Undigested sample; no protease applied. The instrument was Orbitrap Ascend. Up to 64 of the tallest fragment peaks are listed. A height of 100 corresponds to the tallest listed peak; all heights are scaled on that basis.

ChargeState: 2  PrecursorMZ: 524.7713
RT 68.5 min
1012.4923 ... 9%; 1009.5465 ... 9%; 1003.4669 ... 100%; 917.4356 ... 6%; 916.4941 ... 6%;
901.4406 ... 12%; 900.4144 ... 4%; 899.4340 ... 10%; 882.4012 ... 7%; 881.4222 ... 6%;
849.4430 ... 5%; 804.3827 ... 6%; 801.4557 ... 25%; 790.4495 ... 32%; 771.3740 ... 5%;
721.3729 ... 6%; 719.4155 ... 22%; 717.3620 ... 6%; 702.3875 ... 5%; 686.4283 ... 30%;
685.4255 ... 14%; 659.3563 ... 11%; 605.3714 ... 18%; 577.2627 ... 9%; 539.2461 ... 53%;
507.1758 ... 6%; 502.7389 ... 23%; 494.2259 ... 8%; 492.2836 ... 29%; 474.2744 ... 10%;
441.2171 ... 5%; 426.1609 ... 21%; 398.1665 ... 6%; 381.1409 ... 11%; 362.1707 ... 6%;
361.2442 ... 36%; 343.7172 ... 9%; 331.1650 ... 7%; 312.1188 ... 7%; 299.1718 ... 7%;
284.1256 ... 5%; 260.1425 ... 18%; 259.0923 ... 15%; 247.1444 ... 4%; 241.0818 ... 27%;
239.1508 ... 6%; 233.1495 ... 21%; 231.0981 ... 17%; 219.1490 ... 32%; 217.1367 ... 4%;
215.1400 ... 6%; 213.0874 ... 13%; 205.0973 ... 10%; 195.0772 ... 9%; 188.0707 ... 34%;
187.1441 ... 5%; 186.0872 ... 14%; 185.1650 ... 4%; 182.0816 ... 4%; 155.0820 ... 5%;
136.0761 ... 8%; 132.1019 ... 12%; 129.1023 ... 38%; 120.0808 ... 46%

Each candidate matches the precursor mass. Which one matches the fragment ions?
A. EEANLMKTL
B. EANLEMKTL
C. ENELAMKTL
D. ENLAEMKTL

Answer: A (EEANLMKTL). Count the b and y ions that match: 9 for A, 5 for B, 5 for C and 5 for D.

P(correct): 99%
Peak identities: {"y1+": 132.10, "y2-H2O+": 215.14, "a2+": 231.10, "y2+": 233.15, "b2-H2O+": 241.08, "b2+": 259.09, "internal-ANL": 299.17, "b3-H2O+": 312.12, "y3+": 361.24, "b4-H2O+": 426.16, "y4-H2O+": 474.27, "y4+": 492.28, "b5-H2O+": 539.25, "y5+": 605.37, "y6-NH3+": 702.39, "y6+": 719.42, "y7+": 790.45, "b8-H2O+": 899.43, "b8-NH3+": 900.41, "b8+": 917.44}